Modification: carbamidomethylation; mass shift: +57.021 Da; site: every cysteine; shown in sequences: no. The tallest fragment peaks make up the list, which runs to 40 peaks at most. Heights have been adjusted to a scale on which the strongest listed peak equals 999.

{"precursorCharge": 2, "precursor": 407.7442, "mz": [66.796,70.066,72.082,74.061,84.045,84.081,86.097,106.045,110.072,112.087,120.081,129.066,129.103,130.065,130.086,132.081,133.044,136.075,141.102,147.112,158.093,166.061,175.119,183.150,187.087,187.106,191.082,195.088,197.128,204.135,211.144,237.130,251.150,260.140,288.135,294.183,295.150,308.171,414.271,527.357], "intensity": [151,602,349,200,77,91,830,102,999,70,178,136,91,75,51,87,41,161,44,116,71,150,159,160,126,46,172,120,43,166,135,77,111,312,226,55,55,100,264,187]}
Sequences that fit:
#1 TWLPLGK (prob. 0.55)
#2 TWLPIGK (prob. 0.35)
The sequence fits with Ile and with Leu.
Interpreted peaks, assuming the first:
70.066: immonium P
74.061: a1
84.081: immonium K-NH3
86.097: immonium L/I
129.103: y1-H2O
130.086: y1-NH3
147.112: y1
183.150: int LP-CO
187.106: y2-NH3
204.135: y2
211.144: int LP
260.140: a2
288.135: b2
414.271: y4
527.357: y5

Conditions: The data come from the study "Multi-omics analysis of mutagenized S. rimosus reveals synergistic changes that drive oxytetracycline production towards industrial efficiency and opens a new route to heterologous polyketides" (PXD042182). Species of origin: Streptomyces rimosus subsp. rimosus. The sample: material: cells. Cleaved with trypsin. Measurements were performed with Q Exactive HF as the instrument. The peak lists were processed by MaxQuant, which moves fragments of known charge to their 1+ m/z.